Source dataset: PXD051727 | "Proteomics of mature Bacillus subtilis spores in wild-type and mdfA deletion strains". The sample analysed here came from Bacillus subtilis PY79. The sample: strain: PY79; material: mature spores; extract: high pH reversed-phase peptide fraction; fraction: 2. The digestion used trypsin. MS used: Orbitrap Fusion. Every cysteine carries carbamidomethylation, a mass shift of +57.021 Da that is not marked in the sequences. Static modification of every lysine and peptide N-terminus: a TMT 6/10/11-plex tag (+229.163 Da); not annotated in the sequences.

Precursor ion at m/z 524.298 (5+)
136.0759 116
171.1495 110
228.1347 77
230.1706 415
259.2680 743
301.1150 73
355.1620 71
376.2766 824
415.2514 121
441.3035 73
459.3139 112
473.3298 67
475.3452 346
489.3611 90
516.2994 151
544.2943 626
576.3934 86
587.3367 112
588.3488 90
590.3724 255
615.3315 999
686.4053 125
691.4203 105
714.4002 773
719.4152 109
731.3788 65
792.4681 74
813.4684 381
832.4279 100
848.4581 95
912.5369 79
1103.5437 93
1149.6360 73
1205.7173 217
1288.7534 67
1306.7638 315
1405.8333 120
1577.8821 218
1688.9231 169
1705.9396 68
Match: AGGEAVVVQGDVTKEEDVK
Probability correct: 99%
Formula: C105[13C]12H196N25[15N]3O38
Calculated mass: 2616.4579 Da
Explained intensity: 79%
Bonds covered: 15 of 18
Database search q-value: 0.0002
Neutral mass: 2616.454 Da
What each peak is:
| m/z | ion |
|---|---|
| 615.33 | b5 |
| 376.28 | y1 |
| 714.40 | b6 |
| 544.29 | b4 |
| 230.17 | cleaved tag |
| 813.47 | b7 |
| 475.35 | y2 |
| 1306.76 | y7 |
| 590.37 | y3 |
| 1577.88 | y10 |
| 1205.72 | y6 |
| 1688.92 | y11-NH3 |
| 516.30 | a4 |
| 686.41 | a6 |
| 415.25 | b3 |
| 1405.83 | y8 |
| 459.31 | int. TK |
| 587.34 | a5 |
| 719.42 | y4 |
| 848.46 | y5 |
| 912.54 | b8 |
| 228.13 | int. VQ |
| 441.30 | int. TK-H2O |
| 301.12 | int. QGD |
| 1705.94 | y11 |
| 1288.75 | y7-H2O |
| 731.38 | int. KEED |